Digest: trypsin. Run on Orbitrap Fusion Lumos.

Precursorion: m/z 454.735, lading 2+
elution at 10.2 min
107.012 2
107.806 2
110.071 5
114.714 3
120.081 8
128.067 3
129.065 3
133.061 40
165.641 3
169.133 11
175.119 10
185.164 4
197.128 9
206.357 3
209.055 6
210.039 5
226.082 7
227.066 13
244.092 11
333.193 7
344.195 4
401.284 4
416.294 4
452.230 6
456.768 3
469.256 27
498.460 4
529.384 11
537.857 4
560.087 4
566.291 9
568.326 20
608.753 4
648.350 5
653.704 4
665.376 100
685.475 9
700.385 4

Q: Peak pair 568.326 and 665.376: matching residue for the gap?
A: The step is 97.050; proline (P) has residue mass 97.053 and matches it.

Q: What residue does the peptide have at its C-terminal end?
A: Arginine, symbol R.

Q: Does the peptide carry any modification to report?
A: No, nothing to report.

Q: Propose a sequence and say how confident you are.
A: DQPVFFR (confidence 90%)

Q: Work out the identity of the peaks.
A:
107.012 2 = ?
107.806 2 = ?
110.071 5 = ?
114.714 3 = ?
120.081 8 = F immonium
128.067 3 = ?
129.065 3 = ?
133.061 40 = ?
165.641 3 = ?
169.133 11 = internal-PV-CO
175.119 10 = y1
185.164 4 = ?
197.128 9 = internal-PV
206.357 3 = ?
209.055 6 = ?
210.039 5 = ?
226.082 7 = b2-H2O
227.066 13 = b2-NH3
244.092 11 = b2
333.193 7 = y5(2+)
344.195 4 = internal-PVF
401.284 4 = ?
416.294 4 = ?
452.230 6 = y3-NH3
456.768 3 = ?
469.256 27 = y3
498.460 4 = ?
529.384 11 = ?
537.857 4 = ?
560.087 4 = ?
566.291 9 = ?
568.326 20 = y4
608.753 4 = ?
648.350 5 = y5-NH3
653.704 4 = ?
665.376 100 = y5
685.475 9 = ?
700.385 4 = ?

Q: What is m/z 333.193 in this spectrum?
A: What appears at m/z 333.193 is y5(2+), namely the last 5 residues (PVFFR), charge 2+.

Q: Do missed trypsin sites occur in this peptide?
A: The peptide contains none.

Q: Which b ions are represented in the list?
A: b2.

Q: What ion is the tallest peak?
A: m/z 665.376 is identified as y5, representing the last 5 residues (PVFFR), charge 1+.